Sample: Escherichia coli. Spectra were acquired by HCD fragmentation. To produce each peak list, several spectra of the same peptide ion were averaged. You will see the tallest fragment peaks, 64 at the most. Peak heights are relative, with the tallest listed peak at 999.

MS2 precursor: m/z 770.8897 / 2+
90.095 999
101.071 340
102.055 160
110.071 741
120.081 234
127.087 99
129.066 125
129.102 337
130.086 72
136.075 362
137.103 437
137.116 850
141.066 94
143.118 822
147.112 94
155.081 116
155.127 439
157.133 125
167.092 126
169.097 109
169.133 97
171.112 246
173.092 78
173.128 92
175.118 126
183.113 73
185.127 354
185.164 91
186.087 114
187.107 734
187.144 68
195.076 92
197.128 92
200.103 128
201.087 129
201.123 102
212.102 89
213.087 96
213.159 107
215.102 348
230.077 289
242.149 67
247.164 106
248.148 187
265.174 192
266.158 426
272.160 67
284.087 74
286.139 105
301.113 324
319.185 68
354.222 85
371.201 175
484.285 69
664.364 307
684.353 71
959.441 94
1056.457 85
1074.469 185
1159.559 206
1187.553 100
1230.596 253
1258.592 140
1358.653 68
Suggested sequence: DVAESDR(+10.01)GFSLAQK(+8.01) (fairly confident)
Formula: C52[13C]12H103N13[15N]6O24; Monoisotopic mass: 1539.7648 Da; Share of listed intensity explained: 37%; Protein's organism: Escherichia coli; Residues the ladder does not order: D1-V2, E4-S10
Labelled peaks:
101.07 → Imm-Q
102.06 → Imm-E
120.08 → Imm-F
137.12 → y1-H2O
155.13 → y1
187.11 → a2
215.10 → b2
265.17 → y2-H2O
266.16 → y2-NH3
272.16 → internal SLA
286.14 → b3
354.22 → y3
371.20 → y7-NH3++
1056.46 → b10-H2O
1074.47 → b10
1159.56 → a11
1187.55 → b11
1230.60 → a12
1258.59 → b12